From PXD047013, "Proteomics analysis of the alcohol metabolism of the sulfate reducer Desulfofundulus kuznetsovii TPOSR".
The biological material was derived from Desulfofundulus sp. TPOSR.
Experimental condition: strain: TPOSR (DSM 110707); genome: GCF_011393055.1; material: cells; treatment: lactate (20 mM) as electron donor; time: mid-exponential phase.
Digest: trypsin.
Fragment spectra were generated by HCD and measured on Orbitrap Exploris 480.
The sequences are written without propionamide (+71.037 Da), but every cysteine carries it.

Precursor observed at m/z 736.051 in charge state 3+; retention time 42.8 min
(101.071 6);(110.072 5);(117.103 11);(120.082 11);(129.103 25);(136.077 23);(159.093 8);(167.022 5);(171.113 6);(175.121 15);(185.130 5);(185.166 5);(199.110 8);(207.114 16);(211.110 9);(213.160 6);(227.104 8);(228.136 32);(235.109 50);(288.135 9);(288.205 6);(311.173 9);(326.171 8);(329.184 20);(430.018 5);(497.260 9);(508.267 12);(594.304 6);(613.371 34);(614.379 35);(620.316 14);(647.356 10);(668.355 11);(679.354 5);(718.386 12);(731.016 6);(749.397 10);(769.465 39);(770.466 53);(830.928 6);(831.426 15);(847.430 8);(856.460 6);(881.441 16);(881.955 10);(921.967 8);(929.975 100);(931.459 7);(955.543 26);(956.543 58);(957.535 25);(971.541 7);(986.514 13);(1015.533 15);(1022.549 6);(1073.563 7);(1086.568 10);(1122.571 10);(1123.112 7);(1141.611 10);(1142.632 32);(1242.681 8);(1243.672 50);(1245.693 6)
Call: none found